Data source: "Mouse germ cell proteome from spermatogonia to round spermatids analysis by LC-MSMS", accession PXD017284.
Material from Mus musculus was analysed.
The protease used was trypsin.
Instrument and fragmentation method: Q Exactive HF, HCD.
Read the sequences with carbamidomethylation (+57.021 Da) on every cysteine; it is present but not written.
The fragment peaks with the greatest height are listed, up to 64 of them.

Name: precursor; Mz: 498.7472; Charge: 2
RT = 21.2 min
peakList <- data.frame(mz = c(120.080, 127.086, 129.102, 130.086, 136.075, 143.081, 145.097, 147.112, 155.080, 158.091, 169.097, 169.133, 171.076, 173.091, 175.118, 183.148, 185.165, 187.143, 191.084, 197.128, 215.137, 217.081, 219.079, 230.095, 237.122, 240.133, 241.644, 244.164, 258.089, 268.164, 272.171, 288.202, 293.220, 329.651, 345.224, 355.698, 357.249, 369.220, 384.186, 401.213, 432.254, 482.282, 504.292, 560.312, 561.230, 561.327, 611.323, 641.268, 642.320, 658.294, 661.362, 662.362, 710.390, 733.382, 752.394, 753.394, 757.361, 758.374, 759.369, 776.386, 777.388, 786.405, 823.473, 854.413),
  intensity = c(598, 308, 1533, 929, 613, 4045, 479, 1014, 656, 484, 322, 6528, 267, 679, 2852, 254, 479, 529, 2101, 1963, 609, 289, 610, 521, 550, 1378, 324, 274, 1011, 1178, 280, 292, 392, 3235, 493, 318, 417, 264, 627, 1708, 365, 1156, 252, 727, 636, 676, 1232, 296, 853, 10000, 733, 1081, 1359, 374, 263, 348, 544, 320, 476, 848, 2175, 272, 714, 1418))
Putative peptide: AAPVPCPER [0.99]
Molecular formula: C42H69N13O13S
Theoretical neutral mass: 995.4859 Da
Precursor mass error: -6.0 ppm
Matched intensity: 41%
Cleavages seen: 5 of 8
Measured neutral mass: 995.480 Da
Order taken from the database: P5-C6, P7-E8
Peaks accounted for: 143.081 -> b2, 158.091 -> y1-NH3, 175.118 -> y1, 240.133 -> b3, 268.164 -> internal-APV, 329.651 -> y5^2, 384.186 -> y3-NH3, 401.213 -> y3, 641.268 -> y5-NH3, 658.294 -> y5, 757.361 -> y6, 854.413 -> y7
Likely co-fragmented peptide: ATLVEHGIR, charge 2, m/z 498.28; its peaks: 173.091 -> b2, 288.202 -> y2, 345.224 -> y3, 482.282 -> y4, 611.323 -> y5, 710.390 -> y6, 823.473 -> y7